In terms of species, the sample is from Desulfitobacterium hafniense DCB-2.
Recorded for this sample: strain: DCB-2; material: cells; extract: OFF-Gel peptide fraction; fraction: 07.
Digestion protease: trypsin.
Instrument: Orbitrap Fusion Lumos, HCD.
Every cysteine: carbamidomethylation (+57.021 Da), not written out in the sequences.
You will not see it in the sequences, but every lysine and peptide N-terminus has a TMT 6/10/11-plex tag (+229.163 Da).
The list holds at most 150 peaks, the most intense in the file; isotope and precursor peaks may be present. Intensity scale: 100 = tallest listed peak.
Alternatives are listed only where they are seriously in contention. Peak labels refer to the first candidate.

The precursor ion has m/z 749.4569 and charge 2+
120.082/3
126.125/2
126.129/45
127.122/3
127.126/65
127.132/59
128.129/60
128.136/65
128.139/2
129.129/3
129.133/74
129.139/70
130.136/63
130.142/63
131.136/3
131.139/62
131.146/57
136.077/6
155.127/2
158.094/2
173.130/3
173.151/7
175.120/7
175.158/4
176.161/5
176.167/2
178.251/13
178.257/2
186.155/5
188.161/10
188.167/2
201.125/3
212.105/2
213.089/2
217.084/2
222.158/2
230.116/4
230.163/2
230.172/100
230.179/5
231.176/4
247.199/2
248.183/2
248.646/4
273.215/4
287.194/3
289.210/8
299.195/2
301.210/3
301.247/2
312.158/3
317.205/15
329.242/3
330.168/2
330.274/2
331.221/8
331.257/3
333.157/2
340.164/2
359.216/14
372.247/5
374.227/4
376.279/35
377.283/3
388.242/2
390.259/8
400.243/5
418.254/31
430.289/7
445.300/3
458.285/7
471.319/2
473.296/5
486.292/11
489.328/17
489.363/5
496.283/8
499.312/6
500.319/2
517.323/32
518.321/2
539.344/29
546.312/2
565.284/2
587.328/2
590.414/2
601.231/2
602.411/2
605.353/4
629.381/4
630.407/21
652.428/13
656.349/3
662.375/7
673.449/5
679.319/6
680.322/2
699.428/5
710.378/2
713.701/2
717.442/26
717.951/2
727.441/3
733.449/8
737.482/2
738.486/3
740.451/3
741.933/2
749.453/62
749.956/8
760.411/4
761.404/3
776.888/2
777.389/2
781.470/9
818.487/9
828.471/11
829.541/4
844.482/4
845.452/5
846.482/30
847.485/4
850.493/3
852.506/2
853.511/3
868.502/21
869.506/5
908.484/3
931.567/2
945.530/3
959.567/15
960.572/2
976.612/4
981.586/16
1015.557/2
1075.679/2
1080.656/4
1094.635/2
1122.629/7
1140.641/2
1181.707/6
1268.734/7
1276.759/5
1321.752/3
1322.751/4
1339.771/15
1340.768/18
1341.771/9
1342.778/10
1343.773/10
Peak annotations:
m/z 376.279: y1 +K
m/z 539.344: y2 +Y
m/z 652.428: y3 +I
m/z 781.470: y4 +E
m/z 868.502: y5 +S
m/z 981.586: y6 +L
m/z 1080.656: y7 +V
m/z 1181.707: y8 +T
m/z 317.205: b1 +S
m/z 418.254: b2 +T
m/z 517.323: b3 +V
m/z 630.407: b4 +L
m/z 717.442: b5 +S
m/z 846.482: b6 +E
m/z 959.567: b7 +I
m/z 1122.629: b8 +Y
m/z 850.493: y5-H2O
m/z 400.243: b2-H2O
m/z 499.312: b3-H2O
m/z 699.428: b5-H2O
m/z 828.471: b6-H2O
m/z 289.210: a1
m/z 390.259: a2
m/z 489.328: a3
m/z 602.411: a4
m/z 818.487: a6
m/z 931.567: a7
m/z 1094.635: a8
m/z 740.451: precursor-H2O++
m/z 749.453: precursor++
m/z 173.130: int. TV-CO
m/z 201.125: int. TV
m/z 217.084: int. SE
m/z 312.158: int. LSE-H2O
m/z 330.168: int. LSE
m/z 136.077: immonium Y
m/z 230.172: intact tag
m/z 126.125: reporter ion
m/z 126.129: reporter ion
m/z 127.122: reporter ion
m/z 127.126: reporter ion
m/z 127.132: reporter ion
m/z 128.129: reporter ion
m/z 128.136: reporter ion
m/z 128.139: reporter ion
m/z 129.129: reporter ion
m/z 129.133: reporter ion
m/z 129.139: reporter ion
m/z 130.136: reporter ion
m/z 130.142: reporter ion
m/z 131.136: reporter ion
m/z 131.139: reporter ion
m/z 131.146: reporter ion
m/z 231.176: intact tag isotope
m/z 377.283: y1 isotope
m/z 500.319: b3-H2O isotope
m/z 749.956: precursor++ isotope
m/z 847.485: b6 isotope
m/z 869.506: y5 isotope
m/z 960.572: b7 isotope
Putative peptide: STVLSEIYK (99%)
Elemental formula: C63[13C]8H118N12[15N]2O20; Calculated monoisotopic mass: 1496.8856 Da; Share of listed intensity explained: 77%; Cleavages seen: 8 of 8; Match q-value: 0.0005; Precursor neutral mass: 1496.899 Da